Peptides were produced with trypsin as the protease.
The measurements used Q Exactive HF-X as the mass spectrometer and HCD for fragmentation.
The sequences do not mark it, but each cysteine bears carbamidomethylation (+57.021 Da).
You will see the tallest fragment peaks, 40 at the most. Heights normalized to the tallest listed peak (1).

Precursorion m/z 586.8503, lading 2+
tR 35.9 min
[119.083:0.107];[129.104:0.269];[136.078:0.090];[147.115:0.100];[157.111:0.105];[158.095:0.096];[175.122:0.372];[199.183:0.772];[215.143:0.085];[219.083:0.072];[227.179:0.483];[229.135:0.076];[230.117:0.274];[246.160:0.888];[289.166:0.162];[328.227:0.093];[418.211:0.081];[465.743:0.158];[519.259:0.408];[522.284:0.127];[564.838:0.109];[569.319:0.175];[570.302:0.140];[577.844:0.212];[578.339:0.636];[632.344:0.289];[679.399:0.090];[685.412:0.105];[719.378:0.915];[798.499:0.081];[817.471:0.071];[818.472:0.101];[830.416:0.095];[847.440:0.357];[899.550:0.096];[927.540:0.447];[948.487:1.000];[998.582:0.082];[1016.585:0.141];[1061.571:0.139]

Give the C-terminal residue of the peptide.
The residue is arginine (R).

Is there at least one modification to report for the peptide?
No, nothing to report.

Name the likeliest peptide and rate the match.
RTAIGSVIEAR
Conf.: secure

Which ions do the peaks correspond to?
157.11 is y1-H2O, 158.10 is y1-NH3, 175.12 is y1, 229.14 is y2-NH3, 246.16 is y2, 569.32 is b6-NH3, 577.84 is parent-H2O++, 578.34 is parent-NH3++, 685.41 is b7, 798.50 is b8, 899.55 is a9, 927.54 is b9, 998.58 is b10, 1016.59 is y10

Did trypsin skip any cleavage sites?
The enzyme failed to cut after R1, giving a count of 1.